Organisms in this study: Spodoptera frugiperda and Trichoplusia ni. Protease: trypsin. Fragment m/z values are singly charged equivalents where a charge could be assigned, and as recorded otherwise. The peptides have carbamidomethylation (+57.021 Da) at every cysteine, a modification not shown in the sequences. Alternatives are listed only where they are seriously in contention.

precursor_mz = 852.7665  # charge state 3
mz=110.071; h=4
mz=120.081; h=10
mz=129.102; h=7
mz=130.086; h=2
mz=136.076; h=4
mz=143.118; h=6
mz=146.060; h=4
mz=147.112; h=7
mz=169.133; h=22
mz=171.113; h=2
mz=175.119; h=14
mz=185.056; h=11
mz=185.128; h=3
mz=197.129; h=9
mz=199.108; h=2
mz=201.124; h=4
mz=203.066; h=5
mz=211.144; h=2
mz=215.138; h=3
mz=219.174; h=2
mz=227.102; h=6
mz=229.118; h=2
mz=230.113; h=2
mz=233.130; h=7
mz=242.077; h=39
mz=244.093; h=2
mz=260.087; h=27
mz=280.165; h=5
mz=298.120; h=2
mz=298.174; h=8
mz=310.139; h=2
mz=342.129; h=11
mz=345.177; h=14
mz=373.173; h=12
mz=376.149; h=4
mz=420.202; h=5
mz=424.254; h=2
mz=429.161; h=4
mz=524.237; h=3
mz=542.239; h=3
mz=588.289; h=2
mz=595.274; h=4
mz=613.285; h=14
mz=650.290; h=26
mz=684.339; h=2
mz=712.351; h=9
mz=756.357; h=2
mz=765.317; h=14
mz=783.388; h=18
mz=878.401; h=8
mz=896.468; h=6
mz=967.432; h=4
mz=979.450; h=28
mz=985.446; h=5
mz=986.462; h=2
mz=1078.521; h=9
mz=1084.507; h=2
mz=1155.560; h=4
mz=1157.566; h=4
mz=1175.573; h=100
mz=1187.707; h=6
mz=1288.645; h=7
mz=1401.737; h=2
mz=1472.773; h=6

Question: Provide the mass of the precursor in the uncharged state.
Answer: Applying (m/z − 1.00728) × 3 yields 2555.278 Da.

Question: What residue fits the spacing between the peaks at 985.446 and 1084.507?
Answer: The gap equals 99.061 and corresponds to valine (V), which has a residue mass of 99.068.

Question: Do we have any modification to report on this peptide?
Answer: No, none.

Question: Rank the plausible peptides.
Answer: DSGLPEDSLAVAILPVTLDTEMNR
Estimated probability: 0.99

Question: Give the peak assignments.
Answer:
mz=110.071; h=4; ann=?
mz=120.081; h=10; ann=?
mz=129.102; h=7; ann=?
mz=130.086; h=2; ann=?
mz=136.076; h=4; ann=?
mz=143.118; h=6; ann=internal-GL-CO
mz=146.060; h=4; ann=?
mz=147.112; h=7; ann=?
mz=169.133; h=22; ann=internal-PV-CO
mz=171.113; h=2; ann=internal-GL
mz=175.119; h=14; ann=y1
mz=185.056; h=11; ann=b2-H2O
mz=185.128; h=3; ann=internal-LA
mz=197.129; h=9; ann=internal-PV
mz=199.108; h=2; ann=internal-PE-CO
mz=201.124; h=4; ann=internal-SL
mz=203.066; h=5; ann=b2
mz=211.144; h=2; ann=internal-LP
mz=215.138; h=3; ann=internal-TL
mz=219.174; h=2; ann=?
mz=227.102; h=6; ann=internal-PE
mz=229.118; h=2; ann=internal-LD
mz=230.113; h=2; ann=?
mz=233.130; h=7; ann=?
mz=242.077; h=39; ann=b3-H2O
mz=244.093; h=2; ann=?
mz=260.087; h=27; ann=b3
mz=280.165; h=5; ann=internal-PVT-H2O
mz=298.120; h=2; ann=?
mz=298.174; h=8; ann=internal-PVT
mz=310.139; h=2; ann=?
mz=342.129; h=11; ann=internal-PED
mz=345.177; h=14; ann=a4
mz=373.173; h=12; ann=b4
mz=376.149; h=4; ann=?
mz=420.202; h=5; ann=y3
mz=424.254; h=2; ann=?
mz=429.161; h=4; ann=internal-PEDS
mz=524.237; h=3; ann=?
mz=542.239; h=3; ann=?
mz=588.289; h=2; ann=y10 2+
mz=595.274; h=4; ann=?
mz=613.285; h=14; ann=internal-PEDSLA
mz=650.290; h=26; ann=y5
mz=684.339; h=2; ann=?
mz=712.351; h=9; ann=?
mz=756.357; h=2; ann=?
mz=765.317; h=14; ann=y6
mz=783.388; h=18; ann=?
mz=878.401; h=8; ann=y7
mz=896.468; h=6; ann=?
mz=967.432; h=4; ann=b10-H2O
mz=979.450; h=28; ann=y8
mz=985.446; h=5; ann=b10
mz=986.462; h=2; ann=?
mz=1078.521; h=9; ann=y9
mz=1084.507; h=2; ann=b11
mz=1155.560; h=4; ann=b12
mz=1157.566; h=4; ann=y10-H2O
mz=1175.573; h=100; ann=y10
mz=1187.707; h=6; ann=?
mz=1288.645; h=7; ann=y11
mz=1401.737; h=2; ann=y12
mz=1472.773; h=6; ann=y13

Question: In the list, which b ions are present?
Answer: b2, b3, b4, b10, b11 and b12.

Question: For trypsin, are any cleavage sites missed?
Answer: Zero missed sites.